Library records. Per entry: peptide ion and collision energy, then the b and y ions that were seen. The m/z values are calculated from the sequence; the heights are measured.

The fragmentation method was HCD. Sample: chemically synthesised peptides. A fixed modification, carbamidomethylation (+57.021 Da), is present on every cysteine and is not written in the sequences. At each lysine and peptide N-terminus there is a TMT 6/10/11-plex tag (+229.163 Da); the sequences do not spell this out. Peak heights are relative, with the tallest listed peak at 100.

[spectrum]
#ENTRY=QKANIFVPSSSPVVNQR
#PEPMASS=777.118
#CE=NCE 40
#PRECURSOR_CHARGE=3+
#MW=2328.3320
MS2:
	120.0811: 5 (Imm-F)
	175.1190: 8 (y1)
	303.1775: 3 (y2)
	356.7086: 2 (y6(2+))
	393.7655: 7 (b3(2+))
	417.2205: 3 (y3)
	450.7870: 100 (b4(2+))
	507.3290: 47 (b5(2+))
	516.2889: 4 (y4)
	580.8632: 34 (b6(2+))
	615.3573: 2 (y5)
	630.3975: 9 (b7(2+))
	712.4100: 11 (y6)
	715.4867: 2 (b2)
	786.5238: 2 (b3)
	799.4421: 4 (y7)
	886.4741: 5 (y8)
	900.5667: 9 (b4)
	973.5061: 7 (y9)
	1013.6508: 4 (b5)
	1070.5588: 29 (y10)
	1160.7192: 3 (b6)
	1169.6273: 3 (y11)
	1259.7876: 1 (b7)
	1316.6957: 2 (y12)

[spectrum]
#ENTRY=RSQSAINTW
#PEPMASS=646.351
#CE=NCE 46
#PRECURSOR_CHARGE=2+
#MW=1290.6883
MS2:
	205.0972: 83 (y1)
	306.1448: 21 (y2)
	344.7006: 49 (b4(2+))
	380.2192: 59 (b5(2+))
	386.2713: 34 (b1)
	436.7612: 22 (b6(2+))
	473.3033: 27 (b2)
	493.7827: 25 (b7(2+))
	601.3619: 46 (b3)
	604.3090: 9 (y5)
	688.3940: 71 (b4)
	759.4311: 100 (b5)
	872.5151: 18 (b6)
	986.5580: 24 (b7)

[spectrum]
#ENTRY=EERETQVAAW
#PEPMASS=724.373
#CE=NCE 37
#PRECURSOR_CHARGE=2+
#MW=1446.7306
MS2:
	205.0972: 47 (y1)
	276.1343: 23 (y2)
	359.2128: 12 (b1)
	437.7270: 9 (b5(2+))
	446.2398: 8 (y4)
	488.2554: 22 (b2)
	501.7563: 75 (b6(2+))
	551.2905: 69 (b7(2+))
	586.8091: 100 (b8(2+))
	622.3276: 37 (b9(2+))
	644.3565: 3 (b3)
	773.3991: 2 (b4)
	874.4468: 10 (b5)
	960.4897: 9 (y8)
	1002.5054: 26 (b6)
	1089.5323: 18 (y9)
	1101.5737: 17 (b7)
	1172.6108: 18 (b8)
	1243.6479: 10 (b9)

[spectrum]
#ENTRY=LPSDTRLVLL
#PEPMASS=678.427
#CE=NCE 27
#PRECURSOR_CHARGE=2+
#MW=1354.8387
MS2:
	245.1860: 4 (y2)
	343.2543: 74 (b1)
	344.2544: 10 (y3)
	450.2610: 5 (b6(2+))
	506.8031: 2 (b7(2+))
	507.3031: 3 (y9(2+))
	556.3373: 10 (b8(2+))
	612.8793: 17 (b9(2+))
	642.3660: 100 (b4)
	714.4872: 96 (y6)
	1013.5990: 33 (y9)

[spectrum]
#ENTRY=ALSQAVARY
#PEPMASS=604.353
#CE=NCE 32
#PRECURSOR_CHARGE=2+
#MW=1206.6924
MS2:
	182.0812: 5 (y1)
	301.2073: 40 (b1)
	338.1823: 6 (y2)
	409.2194: 6 (y3)
	414.2914: 25 (b2)
	501.3234: 16 (b3)
	508.2878: 5 (y4)
	513.8165: 54 (b8(2+))
	579.3250: 9 (y5)
	629.3820: 47 (b4)
	700.4191: 100 (b5)
	707.3835: 9 (y6)
	794.4155: 37 (y7)
	799.4875: 52 (b6)
	870.5247: 30 (b7)
	907.4996: 39 (y8)

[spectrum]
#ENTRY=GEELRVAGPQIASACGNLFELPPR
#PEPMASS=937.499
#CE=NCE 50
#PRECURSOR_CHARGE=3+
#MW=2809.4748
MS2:
	175.1190: 98 (y1)
	272.1717: 28 (y2)
	287.1917: 22 (b1)
	369.2245: 69 (y3)
	407.7346: 14 (b5(2+))
	416.2343: 44 (b2)
	482.3085: 43 (y4)
	521.2982: 22 (b8(2+))
	545.2769: 100 (b3)
	569.8245: 9 (b9(2+))
	633.8538: 63 (b10(2+))
	658.3609: 32 (b4)
	690.3959: 22 (b11(2+))
	725.9144: 25 (b12(2+))
	758.4196: 12 (y6)
	769.4304: 53 (b13(2+))
	814.4620: 12 (b5)
	871.5036: 10 (y7)
	984.5676: 8 (b7)
	1041.5890: 7 (b8)
	1266.7003: 9 (b10)